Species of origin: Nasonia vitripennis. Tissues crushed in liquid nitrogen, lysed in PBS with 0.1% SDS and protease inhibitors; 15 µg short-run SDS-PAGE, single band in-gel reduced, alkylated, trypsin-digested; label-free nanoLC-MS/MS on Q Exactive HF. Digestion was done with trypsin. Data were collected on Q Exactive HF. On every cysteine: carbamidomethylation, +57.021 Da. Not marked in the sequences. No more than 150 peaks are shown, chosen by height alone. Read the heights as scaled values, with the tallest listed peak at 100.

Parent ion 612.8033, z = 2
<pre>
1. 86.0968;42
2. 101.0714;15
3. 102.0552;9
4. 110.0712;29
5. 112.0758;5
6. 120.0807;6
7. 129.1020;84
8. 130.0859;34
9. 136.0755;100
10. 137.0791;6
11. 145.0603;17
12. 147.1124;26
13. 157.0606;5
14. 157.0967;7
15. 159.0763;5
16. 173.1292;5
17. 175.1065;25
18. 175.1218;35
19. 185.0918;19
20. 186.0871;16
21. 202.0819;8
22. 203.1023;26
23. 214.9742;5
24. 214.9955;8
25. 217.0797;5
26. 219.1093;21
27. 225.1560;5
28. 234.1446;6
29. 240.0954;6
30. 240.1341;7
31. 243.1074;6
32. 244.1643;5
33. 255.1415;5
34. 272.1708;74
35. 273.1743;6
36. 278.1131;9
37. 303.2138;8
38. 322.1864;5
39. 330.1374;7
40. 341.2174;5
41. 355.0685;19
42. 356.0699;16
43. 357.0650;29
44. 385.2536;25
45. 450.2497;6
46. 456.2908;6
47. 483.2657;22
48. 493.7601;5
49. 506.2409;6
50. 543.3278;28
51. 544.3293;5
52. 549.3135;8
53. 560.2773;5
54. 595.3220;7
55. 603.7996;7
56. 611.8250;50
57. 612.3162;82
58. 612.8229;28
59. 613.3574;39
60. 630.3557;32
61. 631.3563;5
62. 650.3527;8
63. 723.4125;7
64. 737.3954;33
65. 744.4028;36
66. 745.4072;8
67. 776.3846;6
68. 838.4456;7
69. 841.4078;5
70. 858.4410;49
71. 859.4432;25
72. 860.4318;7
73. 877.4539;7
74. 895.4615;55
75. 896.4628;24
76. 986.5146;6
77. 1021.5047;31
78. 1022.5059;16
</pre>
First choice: SGGQGTSTVQFR (near certain)
Modified residues: none; Calculated mass: 1223.5895 Da; Error: +2.1 ppm; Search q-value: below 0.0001; Organism: Nasonia vitripennis; Measured neutral mass: 1223.592 Da
Fragment assignments: imm Q at 101.07, imm F at 120.08, b2 at 145.06, y1 at 175.12, b3 at 202.08, y2 at 322.19, b4 at 330.14, y3 at 450.25, y4 at 549.31, y11-18^2+ at 560.28, prec-18^2+ at 603.80, y5 at 650.35, y6 at 737.40, y7 at 838.45, y8-18 at 877.45, y8 at 895.46, y8 iso1 at 896.46
Further peaks fit a co-eluting peptide: TTYNNSSAIPR (2+), giving b2 at 203.10, y2 at 272.17, y3 at 385.25, y4 at 456.29, y5 at 543.33, y6 at 630.36, y7 at 744.40, y8 at 858.44, y9 at 1021.50